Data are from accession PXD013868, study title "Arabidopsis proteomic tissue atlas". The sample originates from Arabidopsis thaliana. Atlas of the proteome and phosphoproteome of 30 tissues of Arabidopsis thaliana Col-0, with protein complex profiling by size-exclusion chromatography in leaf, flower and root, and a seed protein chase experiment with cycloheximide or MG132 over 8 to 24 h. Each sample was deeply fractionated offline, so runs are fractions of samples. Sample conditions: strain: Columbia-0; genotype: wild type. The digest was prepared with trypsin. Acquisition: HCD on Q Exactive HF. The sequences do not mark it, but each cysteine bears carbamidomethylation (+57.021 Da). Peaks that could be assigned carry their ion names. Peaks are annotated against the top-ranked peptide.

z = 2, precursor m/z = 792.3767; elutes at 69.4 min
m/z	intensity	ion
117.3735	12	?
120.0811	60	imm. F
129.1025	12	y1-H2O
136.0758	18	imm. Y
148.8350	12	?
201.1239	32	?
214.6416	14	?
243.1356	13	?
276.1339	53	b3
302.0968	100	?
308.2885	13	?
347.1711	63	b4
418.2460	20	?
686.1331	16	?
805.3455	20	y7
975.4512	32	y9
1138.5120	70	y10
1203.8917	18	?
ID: AGFAVYGIDYEGHGK 0.90
PTMs: none
Formula: C73H102N18O22
Precursor mass error: -1.7 ppm
Intensity explained: 57%
Bonds covered: 5 of 14
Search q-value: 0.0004
Precursor neutral mass: 1582.739 Da
Order taken from the database: A1-F3, G7-I8, D9-K15